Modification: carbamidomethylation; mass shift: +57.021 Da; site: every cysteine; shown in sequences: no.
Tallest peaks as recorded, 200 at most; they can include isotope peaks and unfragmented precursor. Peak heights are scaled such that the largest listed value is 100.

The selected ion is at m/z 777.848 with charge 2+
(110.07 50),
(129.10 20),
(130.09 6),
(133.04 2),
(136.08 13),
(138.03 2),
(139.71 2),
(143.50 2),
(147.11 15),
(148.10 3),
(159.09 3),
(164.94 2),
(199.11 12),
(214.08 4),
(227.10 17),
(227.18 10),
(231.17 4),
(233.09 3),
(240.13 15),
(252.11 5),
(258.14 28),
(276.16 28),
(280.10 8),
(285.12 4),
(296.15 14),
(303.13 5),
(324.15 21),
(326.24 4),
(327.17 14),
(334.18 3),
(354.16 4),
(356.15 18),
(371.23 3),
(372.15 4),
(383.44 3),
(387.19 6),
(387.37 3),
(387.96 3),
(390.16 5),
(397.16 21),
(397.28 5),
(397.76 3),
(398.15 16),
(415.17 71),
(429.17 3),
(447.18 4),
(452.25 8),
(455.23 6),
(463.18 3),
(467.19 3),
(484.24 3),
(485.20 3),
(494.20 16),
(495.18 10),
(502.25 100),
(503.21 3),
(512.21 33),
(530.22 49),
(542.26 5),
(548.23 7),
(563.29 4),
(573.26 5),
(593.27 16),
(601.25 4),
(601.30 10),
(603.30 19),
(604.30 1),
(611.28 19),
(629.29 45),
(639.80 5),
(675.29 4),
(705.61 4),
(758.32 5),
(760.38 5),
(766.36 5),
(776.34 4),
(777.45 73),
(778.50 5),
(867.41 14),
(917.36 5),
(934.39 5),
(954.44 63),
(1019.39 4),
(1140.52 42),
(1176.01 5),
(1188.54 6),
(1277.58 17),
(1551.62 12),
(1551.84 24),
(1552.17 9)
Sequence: YNHWSTYTPEEK
Chance of being right: 0.99
Next best: none close
PTMs: none
Calculated mass: 1553.6787 Da
Matched intensity: 55%
Bonds covered: 9 of 11
Protein: FprA family A-type flavoprotein (FUT82_13570, A0A0B7GWN0)
Protein positions: 245-256
Order not shown by the fragments: Y1-N2, P9-E10
Annotation:
  110.07 imm. H
  129.10 y(1)-H2O
  130.09 y(1)-NH3
  136.08 imm. Y
  147.11 y(1)
  159.09 imm. W
  199.11 int. TP
  227.10 int. PE
  252.11 int. NH
  258.14 y(2)-H2O
  276.16 y(2)
  296.15 int. HW-CO
  324.15 int. HW
  356.15 int. PEE
  387.19 y(3)-H2O
  397.16 b(3)-H2O
  398.15 b(3)-NH3
  415.17 b(3)
  484.24 y(4)-H2O
  502.25 y(4)
  573.26 a(4)
  601.25 b(4)
  603.30 y(5)
  604.30 y(5) isotope
  766.36 y(6)
  867.41 y(7)
  934.39 b(7)-H2O
  954.44 y(8)
  1140.52 y(9)
  1277.58 y(10)

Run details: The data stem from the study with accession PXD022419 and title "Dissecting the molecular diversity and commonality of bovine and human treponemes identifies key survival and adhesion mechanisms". Peptides were generated by digestion with trypsin. The experiment used Q Exactive as its mass spectrometer.